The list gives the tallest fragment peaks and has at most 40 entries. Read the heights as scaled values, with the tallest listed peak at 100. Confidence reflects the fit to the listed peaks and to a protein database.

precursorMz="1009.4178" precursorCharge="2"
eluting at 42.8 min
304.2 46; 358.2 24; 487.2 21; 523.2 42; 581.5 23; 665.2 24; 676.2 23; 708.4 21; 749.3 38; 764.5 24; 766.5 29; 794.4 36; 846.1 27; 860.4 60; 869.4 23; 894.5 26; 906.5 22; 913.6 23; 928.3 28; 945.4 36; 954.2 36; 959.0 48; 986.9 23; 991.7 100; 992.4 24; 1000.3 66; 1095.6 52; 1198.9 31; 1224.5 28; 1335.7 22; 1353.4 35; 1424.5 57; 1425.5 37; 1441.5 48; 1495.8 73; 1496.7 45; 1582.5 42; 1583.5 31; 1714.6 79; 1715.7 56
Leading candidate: IANHSAAEEEEEMSADER
Confidence: 99%
Mods: none | Molecular formula: C79H124N24O36S | Monoisotopic mass: 2016.8331 Da | Error: -6.0 ppm | Explained intensity: 62% | Cleavages seen: 10 of 17 | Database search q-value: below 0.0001 | From protein: Cilia- and flagella-associated protein 36 (AB1Y20_014720, A0AB34IDY0) | Order not fixed by the main ion series: I1-N3, S14-D16, E17-R18
Peak assignments: 304.2 [y2], 523.2 [b5], 665.2 [b7], 708.4 [y6], 766.5 [a8], 794.4 [b8], 860.4 [y15²⁺], 906.5 [b9-NH3], 913.6 [b17-H2O²⁺], 1000.3 [p-H2O²⁺], 1095.6 [y9], 1224.5 [y10], 1353.4 [y11], 1424.5 [y12], 1425.5 [y12 M+1], 1441.5 [b13], 1495.8 [y13], 1496.7 [y13 M+1], 1582.5 [y14], 1583.5 [y14 M+1], 1714.6 [b16], 1715.7 [b16 M+1]

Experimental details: Source species: Prymnesium parvum. Sample details: strain: 12B1; material: lyophilized cell pellet; extract: tryptic peptides (urea/SDS lysate). Protease for the digest: trypsin. Mass spectrometer: Orbitrap Fusion. Fragmentation method: CID. MS2 resolution: low (0.5 m/z tolerance).